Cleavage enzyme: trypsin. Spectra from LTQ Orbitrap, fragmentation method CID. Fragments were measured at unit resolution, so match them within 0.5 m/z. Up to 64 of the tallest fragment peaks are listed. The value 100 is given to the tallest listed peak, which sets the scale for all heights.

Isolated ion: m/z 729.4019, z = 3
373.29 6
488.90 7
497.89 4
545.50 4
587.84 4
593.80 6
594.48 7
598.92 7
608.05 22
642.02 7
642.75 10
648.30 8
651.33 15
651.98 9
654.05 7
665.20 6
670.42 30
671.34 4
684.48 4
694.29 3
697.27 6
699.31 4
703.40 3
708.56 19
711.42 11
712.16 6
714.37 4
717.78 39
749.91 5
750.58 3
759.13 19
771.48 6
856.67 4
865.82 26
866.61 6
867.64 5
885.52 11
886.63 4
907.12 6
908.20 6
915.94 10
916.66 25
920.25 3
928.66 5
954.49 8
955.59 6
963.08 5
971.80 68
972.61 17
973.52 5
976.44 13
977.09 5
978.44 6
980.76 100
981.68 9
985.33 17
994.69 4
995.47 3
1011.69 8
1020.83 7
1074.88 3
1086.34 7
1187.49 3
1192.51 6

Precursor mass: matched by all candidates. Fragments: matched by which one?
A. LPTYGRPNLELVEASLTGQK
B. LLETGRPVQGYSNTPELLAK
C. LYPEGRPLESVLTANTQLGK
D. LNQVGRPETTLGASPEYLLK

Choose B, LLETGRPVQGYSNTPELLAK.

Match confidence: very high
Marked peaks: y7 771.48; y8 +N 885.52; y11 +GYS 1192.51; y16^2+ 865.82; y17^2+ +T 915.94; y18^2+ +E 980.76; b9 994.69; b11^2+ +GY 608.05; b12^2+ +S 651.33; b13^2+ +N 708.56; b17^2+ 928.66; b18^2+ +L 985.33; y9-H2O 954.49; y18-H2O^2+ 971.80; b12-H2O^2+ or b12-NH3^2+ 642.75; y6 or b6 670.42; y14^2+ or b14^2+ 759.13; y8 iso1 886.63